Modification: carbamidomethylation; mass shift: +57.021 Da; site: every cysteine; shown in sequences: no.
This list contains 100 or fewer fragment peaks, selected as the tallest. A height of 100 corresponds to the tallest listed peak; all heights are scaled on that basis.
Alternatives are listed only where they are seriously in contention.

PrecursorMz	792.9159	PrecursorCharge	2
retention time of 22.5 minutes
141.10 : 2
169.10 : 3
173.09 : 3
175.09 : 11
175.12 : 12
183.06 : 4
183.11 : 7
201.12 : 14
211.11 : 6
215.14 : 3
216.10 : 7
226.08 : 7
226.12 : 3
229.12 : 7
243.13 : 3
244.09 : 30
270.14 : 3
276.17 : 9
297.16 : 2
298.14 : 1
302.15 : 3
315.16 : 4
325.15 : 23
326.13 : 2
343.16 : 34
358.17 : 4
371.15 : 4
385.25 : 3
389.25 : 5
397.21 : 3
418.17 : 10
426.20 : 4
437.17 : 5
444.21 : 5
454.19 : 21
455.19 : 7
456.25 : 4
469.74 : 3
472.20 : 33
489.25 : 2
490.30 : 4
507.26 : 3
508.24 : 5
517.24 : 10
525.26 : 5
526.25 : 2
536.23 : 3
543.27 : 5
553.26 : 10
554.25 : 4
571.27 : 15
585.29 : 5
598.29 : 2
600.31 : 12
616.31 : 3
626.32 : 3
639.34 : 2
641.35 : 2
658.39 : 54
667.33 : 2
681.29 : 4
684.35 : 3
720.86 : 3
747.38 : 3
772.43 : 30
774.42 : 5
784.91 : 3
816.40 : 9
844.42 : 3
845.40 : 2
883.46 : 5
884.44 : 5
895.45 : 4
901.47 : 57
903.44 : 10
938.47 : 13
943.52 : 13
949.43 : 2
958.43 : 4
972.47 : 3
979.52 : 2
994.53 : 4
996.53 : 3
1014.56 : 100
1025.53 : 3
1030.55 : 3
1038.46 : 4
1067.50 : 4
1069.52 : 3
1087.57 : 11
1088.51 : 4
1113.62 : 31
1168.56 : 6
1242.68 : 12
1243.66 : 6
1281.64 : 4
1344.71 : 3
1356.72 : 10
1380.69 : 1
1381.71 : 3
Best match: EVNEVIQ[+0.9840]NPATITR 0.98
Modified residues: deamidation on Q7 | Elemental formula: C67H113N19O25 | Precursor error: +1.1 ppm | Explained intensity: 68% | Bonds covered: 11 of 13
Peaks accounted for: y9 (1014.56); y8 (901.47); y6 (658.39); b3 (343.16); b4 (472.20); y10 (1113.62); y7 (772.43); internal NE (244.09); b3-H2O (325.15); b4-H2O (454.19); b5 (571.27); a2 (201.12); y11 (1242.68); y1 (175.12); b5-H2O (553.26); y12 (1356.72); y2 (276.17); internal NE-H2O (226.08); b2 (229.12); internal NE-CO (216.10); b2-H2O (211.11); y8-H2O (883.46); y3 (389.25); a5 (543.27); a4 (444.21); y8-NH3 (884.44); internal NEVI (456.25); y4 (490.30); a3 (315.16); internal IQ[+0.9840] (243.13); internal AT (173.09); b6 (684.35); internal PA (169.10); internal PAT (270.14); internal TI (215.14); b3-NH3 (326.13); internal PA-CO (141.10); b6-NH3 (667.33)

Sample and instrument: The sample was taken from Homo sapiens. Protease: trypsin. Fragment ions were generated by HCD.